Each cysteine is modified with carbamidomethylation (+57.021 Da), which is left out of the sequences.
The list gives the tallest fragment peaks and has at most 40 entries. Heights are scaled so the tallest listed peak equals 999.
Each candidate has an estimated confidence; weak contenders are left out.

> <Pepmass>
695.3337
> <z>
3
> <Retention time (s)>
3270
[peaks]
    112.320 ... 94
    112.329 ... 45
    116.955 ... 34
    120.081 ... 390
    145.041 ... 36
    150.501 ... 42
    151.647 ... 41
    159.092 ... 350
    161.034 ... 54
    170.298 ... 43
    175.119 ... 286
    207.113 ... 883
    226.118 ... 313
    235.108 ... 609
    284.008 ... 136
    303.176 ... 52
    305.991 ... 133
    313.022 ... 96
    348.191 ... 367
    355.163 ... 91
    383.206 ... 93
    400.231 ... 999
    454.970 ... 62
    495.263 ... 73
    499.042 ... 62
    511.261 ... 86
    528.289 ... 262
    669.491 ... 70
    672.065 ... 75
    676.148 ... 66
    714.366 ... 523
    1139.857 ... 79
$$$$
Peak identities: y1 +R (175.119), y2 +Q (303.176), y3 +P (400.231), y4 +Q (528.289), y5 +W (714.366), b2 +SF (235.108), b3 +I (348.191), b4 +F (495.263), y3-NH3 (383.206), y4-NH3 (511.261), a2 (207.113), PQ internal (226.118), PQE internal (355.163), imm(F) (120.081), imm(W) (159.092)
Best hit: SFIFPQESEGTFWQPQR
Reliability: firm
Also possible: none in contention
Elemental formula: C97H134N24O28; Monoisotopic mass: 2082.9799 Da; Precursor error: -0.3 ppm; Explained intensity: 82%; Protein: IQ domain-containing protein H (IQCH, Q86VS3); Organism: Homo sapiens; Measured neutral mass: 2082.979 Da; Order not fixed by the main ion series: S1-F2, P5-F12

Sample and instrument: The analysed material came from Homo sapiens. Protein cleavage by trypsin. Fragmented by HCD.